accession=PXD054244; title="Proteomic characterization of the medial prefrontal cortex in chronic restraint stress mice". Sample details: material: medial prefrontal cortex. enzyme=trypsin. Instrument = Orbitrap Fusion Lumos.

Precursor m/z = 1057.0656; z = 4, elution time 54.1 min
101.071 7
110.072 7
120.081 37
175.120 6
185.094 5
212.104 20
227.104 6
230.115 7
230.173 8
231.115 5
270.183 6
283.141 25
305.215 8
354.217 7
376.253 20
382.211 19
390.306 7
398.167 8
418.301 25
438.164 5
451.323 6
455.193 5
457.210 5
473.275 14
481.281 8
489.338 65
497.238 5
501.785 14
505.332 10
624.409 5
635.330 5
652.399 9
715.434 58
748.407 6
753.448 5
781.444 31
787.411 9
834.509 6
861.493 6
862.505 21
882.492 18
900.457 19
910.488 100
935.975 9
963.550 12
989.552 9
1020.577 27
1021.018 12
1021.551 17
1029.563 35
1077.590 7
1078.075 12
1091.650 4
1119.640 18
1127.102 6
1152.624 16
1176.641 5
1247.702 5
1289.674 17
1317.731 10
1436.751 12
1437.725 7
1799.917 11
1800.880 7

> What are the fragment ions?
175.120: y1 +R
635.330: y5
748.407: y6 +L
861.493: y7 +L
989.552: y8 +Q
1152.624: y9 +Y
1289.674: y10 +H
1436.751: y11 +F
787.411: y12^2+ +H
1799.917: y14 +PE
900.457: y14^2+
935.975: y15^2+ +A
1021.018: y17^2+ +GL
1127.102: y19^2+ +VI
1176.641: y20^2+ +V
376.253: b1 +[TMTpro]-A
489.338: b2 +L
715.434: b4 +PE
862.505: b5 +F
963.550: b6 +T
1020.577: b7 +G
1119.640: b8 +V
1247.702: b9 +Q
834.509: a5
1091.650: a8
212.104: int PN
227.104: int PE
230.115: int QT
270.183: int AVV
283.141: int PNA
382.211: int PNAV
398.167: int DPNA
455.193: int QDPN
481.281: int PNAVV
101.071: imm. Q
110.072: imm. H
120.081: imm. F
305.215: intact tag

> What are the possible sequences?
{"[TMTpro]-ALPEFTGVQTQDPNAVVIGLAPEHFHYQLLNQAFR": "99%"}

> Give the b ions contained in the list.
b1, b2, b4, b5, b6, b7, b8 and b9.

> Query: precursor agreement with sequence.
Calc. m/z 1057.0593, error +6.0 ppm.

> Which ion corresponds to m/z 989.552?
The peak at m/z 989.552 is assigned to y8, which represents the last 8 residues (QLLNQAFR), charge 1+.

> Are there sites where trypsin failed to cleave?
It has none.